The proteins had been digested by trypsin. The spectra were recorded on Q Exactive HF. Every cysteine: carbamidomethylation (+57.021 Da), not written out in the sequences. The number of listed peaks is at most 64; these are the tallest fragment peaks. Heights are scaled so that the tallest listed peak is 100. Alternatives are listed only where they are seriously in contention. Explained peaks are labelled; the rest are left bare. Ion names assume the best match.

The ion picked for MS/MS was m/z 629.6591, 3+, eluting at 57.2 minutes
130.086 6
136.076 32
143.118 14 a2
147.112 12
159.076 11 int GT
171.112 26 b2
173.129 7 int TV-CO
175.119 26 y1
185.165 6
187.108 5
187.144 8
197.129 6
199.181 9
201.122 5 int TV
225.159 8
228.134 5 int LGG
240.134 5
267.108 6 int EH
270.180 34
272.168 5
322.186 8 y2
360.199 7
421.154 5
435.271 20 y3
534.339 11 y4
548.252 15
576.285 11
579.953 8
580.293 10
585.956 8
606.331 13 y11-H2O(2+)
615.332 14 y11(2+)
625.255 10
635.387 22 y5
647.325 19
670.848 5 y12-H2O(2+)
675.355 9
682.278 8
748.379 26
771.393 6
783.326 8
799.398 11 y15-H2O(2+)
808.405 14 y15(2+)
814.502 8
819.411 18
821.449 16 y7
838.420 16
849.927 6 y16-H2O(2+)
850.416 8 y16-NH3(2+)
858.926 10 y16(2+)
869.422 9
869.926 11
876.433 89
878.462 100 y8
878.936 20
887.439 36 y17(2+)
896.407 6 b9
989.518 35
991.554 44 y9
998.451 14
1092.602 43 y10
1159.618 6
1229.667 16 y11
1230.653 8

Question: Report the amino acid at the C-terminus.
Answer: It is arginine (R).

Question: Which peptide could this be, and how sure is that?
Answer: IGTGAEEHTLGGETVLFR (prob. 99%)
Probable second peptide in the scan: VGILGATGMVGQR (2+), giving b3 270.180, y3 360.199, y6 647.325, y7 748.379, y8 819.411, y9 876.433, y10 989.518, y12 1159.618